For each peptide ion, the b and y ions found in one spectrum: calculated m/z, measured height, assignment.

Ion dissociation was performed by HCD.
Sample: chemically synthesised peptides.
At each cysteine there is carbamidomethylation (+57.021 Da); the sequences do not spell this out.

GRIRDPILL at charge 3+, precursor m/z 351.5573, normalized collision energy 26
	132.102 : 39 (y1)
	245.186 : 9 (y2)
	299.675 : 60 (b5 2+)
	348.201 : 14 (b6 2+)
	404.743 : 100 (b7 2+)
	461.285 : 54 (b8 2+)
	498.322 : 3 (y8 2+)
	598.342 : 6 (b5)
	808.479 : 5 (b7)

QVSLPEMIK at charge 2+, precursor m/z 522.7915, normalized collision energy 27
	147.113 : 10 (y1)
	228.134 : 12 (b2)
	260.197 : 5 (y2)
	309.170 : 10 (y5 2+)
	315.166 : 2 (b3)
	365.712 : 2 (y6 2+)
	391.237 : 6 (y3)
	409.228 : 1 (y7 2+)
	520.280 : 3 (y4)
	617.333 : 100 (y5)
	730.417 : 7 (y6)
	817.449 : 79 (y7)
	898.470 : 1 (b8)
	916.517 : 3 (y8)

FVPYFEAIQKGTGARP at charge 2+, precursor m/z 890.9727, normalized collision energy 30
	247.144 : 6 (b2)
	344.197 : 2 (b3)
	400.230 : 2 (y4)
	499.791 : 1 (y10 2+)
	558.299 : 10 (y6)
	637.846 : 8 (y12 2+)
	686.394 : 7 (y7)
	719.378 : 4 (y13 2+)
	719.872 : 5 (b13 2+)
	767.904 : 100 (y14 2+)
	814.453 : 12 (y8)
	817.438 : 3 (y15 2+)
	927.537 : 6 (y9)
	998.574 : 10 (y10)
	1127.617 : 7 (y11)
	1274.685 : 8 (y12)
	1437.749 : 2 (y13)
	1438.737 : 2 (b13)
	1534.801 : 9 (y14)

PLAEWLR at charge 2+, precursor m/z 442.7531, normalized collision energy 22
	175.119 : 3 (y1)
	211.144 : 34 (b2)
	282.181 : 8 (b3)
	288.203 : 2 (y2)
	337.685 : 1 (y5 2+)
	394.227 : 1 (y6 2+)
	411.224 : 5 (b4)
	474.282 : 9 (y3)
	597.303 : 1 (b5)
	603.325 : 14 (y4)
	674.362 : 100 (y5)
	710.387 : 1 (b6)
	787.446 : 31 (y6)

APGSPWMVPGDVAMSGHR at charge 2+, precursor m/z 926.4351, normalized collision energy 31
	169.097 : 3 (b2)
	175.119 : 6 (y1)
	226.119 : 2 (b3)
	312.178 : 1 (y2)
	313.151 : 6 (b4)
	369.199 : 1 (y3)
	410.203 : 1 (b5)
	456.231 : 3 (y4)
	513.743 : 1 (y10 2+)
	563.277 : 1 (y11 2+)
	587.272 : 1 (y5)
	596.283 : 3 (b6)
	658.309 : 4 (y6)
	727.323 : 5 (b7)
	757.377 : 13 (y7)
	770.363 : 3 (y14 2+)
	813.879 : 1 (y15 2+)
	826.392 : 7 (b8)
	872.404 : 1 (y8)
	890.917 : 1 (y17 2+)
	923.444 : 1 (b9)
	929.426 : 3 (y9)
	1026.479 : 100 (y10)
	1095.493 : 1 (b11)
	1125.547 : 19 (y11)
	1256.587 : 14 (y12)
	1442.667 : 5 (y13)
	1539.719 : 11 (y14)
	1540.692 : 8 (b16)
	1683.773 : 3 (y16)

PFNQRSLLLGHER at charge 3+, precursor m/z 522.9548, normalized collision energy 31
	175.119 : 20 (y1)
	221.114 : 2 (y3 2+)
	245.128 : 9 (b2)
	249.625 : 7 (y4 2+)
	304.162 : 4 (y2)
	306.167 : 7 (y5 2+)
	322.169 : 2 (b5 2+)
	362.709 : 4 (y6 2+)
	365.685 : 2 (b6 2+)
	422.227 : 12 (b7 2+)
	441.220 : 8 (y3)
	478.769 : 11 (b8 2+)
	498.242 : 40 (y4)
	535.311 : 3 (b9 2+)
	540.817 : 4 (y9 2+)
	604.847 : 9 (y10 2+)
	611.326 : 35 (y5)
	632.352 : 2 (b11 2+)
	643.331 : 4 (b5)
	661.868 : 90 (y11 2+)
	696.873 : 5 (b12 2+)
	724.410 : 13 (y6)
	730.363 : 2 (b6)
	735.402 : 100 (y12 2+)
	924.526 : 3 (y8)
	956.531 : 8 (b8)

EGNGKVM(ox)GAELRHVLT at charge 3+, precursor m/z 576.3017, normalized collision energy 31
	120.066 : 61 (y1)
	187.071 : 7 (b2)
	233.150 : 59 (y2)
	301.114 : 3 (b3)
	369.735 : 8 (y6 2+)
	498.285 : 6 (y9 2+)
	571.803 : 8 (y10 2+)
	585.299 : 4 (b6)
	621.337 : 14 (y11 2+)
	625.378 : 6 (y5)
	629.814 : 6 (b12 2+)
	698.344 : 100 (b13 2+)
	713.895 : 17 (y13 2+)
	738.462 : 8 (y6)
	747.878 : 83 (b14 2+)
	770.917 : 13 (y14 2+)
	799.428 : 13 (y15 2+)
	804.420 : 14 (b15 2+)
	867.505 : 13 (y7)
	995.563 : 9 (y9)

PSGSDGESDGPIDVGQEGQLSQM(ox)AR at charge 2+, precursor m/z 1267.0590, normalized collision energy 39
	175.119 : 60 (y1)
	185.092 : 40 (b2)
	242.114 : 29 (b3)
	246.156 : 41 (y2)
	329.146 : 37 (b4)
	393.191 : 13 (y3)
	444.173 : 100 (b5)
	501.194 : 11 (b6)
	521.250 : 15 (y4)
	608.282 : 37 (y5)
	630.237 : 40 (b7)
	717.269 : 25 (b8)
	721.366 : 18 (y6)
	832.296 : 54 (b9)
	889.317 : 7 (b10)
	906.446 : 24 (y8)
	986.370 : 5 (b11)
	1035.489 : 15 (y9)
	1214.481 : 13 (b13)
	1220.569 : 30 (y11)
	1319.637 : 18 (y12)
	1434.664 : 13 (y13)

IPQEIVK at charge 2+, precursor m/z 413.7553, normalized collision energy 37
	147.113 : 100 (y1)
	246.181 : 41 (y2)
	357.213 : 45 (y6 2+)
	359.265 : 10 (y3)
	468.245 : 93 (b4)
	488.308 : 15 (y4)
	616.366 : 40 (y5)
	713.419 : 38 (y6)

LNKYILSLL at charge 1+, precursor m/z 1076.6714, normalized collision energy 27
	228.134 : 2 (b2)
	332.218 : 2 (y3)
	356.229 : 12 (b3)
	445.302 : 2 (y4)
	519.293 : 33 (b4)
	558.386 : 3 (y5)
	632.377 : 67 (b5)
	721.449 : 4 (y6)
	745.461 : 77 (b6)
	832.493 : 53 (b7)
	849.544 : 10 (y7)
	945.577 : 100 (b8)
	963.587 : 4 (y8)

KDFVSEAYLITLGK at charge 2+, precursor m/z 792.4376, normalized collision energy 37
	147.113 : 24 (y1)
	204.134 : 100 (y2)
	244.129 : 51 (b2)
	317.218 : 46 (y3)
	391.198 : 27 (b3)
	418.266 : 79 (y4)
	490.266 : 15 (b4)
	504.292 : 2 (y9 2+)
	527.266 : 1 (b9 2+)
	531.350 : 30 (y5)
	577.298 : 5 (b5)
	634.332 : 2 (b11 2+)
	644.434 : 17 (y6)
	706.341 : 10 (b6)
	777.378 : 26 (b7)
	807.497 : 14 (y7)
	878.535 : 13 (y8)
	940.441 : 50 (b8)
	1007.577 : 9 (y9)
	1053.525 : 44 (b9)
	1094.609 : 27 (y10)
	1166.609 : 9 (b10)
	1193.678 : 6 (y11)
	1267.657 : 5 (b11)
	1340.746 : 5 (y12)
	1455.773 : 2 (y13)

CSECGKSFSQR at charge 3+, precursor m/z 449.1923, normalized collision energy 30
	175.119 : 25 (y1)
	248.070 : 11 (b2)
	303.178 : 27 (y2)
	376.706 : 6 (y6 2+)
	377.113 : 6 (b3)
	390.210 : 59 (y3)
	405.217 : 32 (y7 2+)
	485.232 : 85 (y8 2+)
	537.278 : 40 (y4)
	549.753 : 44 (y9 2+)
	593.269 : 100 (y10 2+)
	624.310 : 98 (y5)
	752.405 : 4 (y6)
	809.426 : 18 (y7)
	969.457 : 6 (y8)

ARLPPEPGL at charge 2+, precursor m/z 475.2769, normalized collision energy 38
	132.102 : 22 (y1)
	189.123 : 11 (y2)
	219.645 : 7 (b4 2+)
	228.146 : 27 (b2)
	268.171 : 4 (b5 2+)
	286.176 : 89 (y3)
	341.230 : 50 (b3)
	438.282 : 6 (b4)
	535.335 : 4 (b5)
	609.324 : 3 (y6)
	664.378 : 100 (b6)
	818.452 : 9 (b8)

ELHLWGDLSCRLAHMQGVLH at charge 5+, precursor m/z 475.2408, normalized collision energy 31
	156.077 : 100 (y1)
	243.134 : 1 (b2)
	269.161 : 22 (y2)
	342.679 : 4 (y6 2+)
	368.229 : 2 (y3)
	380.193 : 9 (b3)
	411.208 : 9 (y7 2+)
	425.251 : 14 (y4)
	441.225 : 5 (y11 3+)
	446.727 : 2 (y8 2+)
	470.236 : 40 (y12 3+)
	493.277 : 1 (b4)
	503.269 : 2 (y9 2+)
	507.931 : 39 (y13 3+)
	546.273 : 25 (y14 3+)
	553.309 : 9 (y5)
	565.280 : 47 (y15 3+)
	607.296 : 2 (b15 3+)
	627.307 : 15 (y16 3+)
	661.334 : 13 (y11 2+)
	684.350 : 18 (y6)
	704.850 : 22 (y12 2+)
	761.393 : 5 (y13 2+)
	821.409 : 5 (y7)
	847.417 : 2 (y15 2+)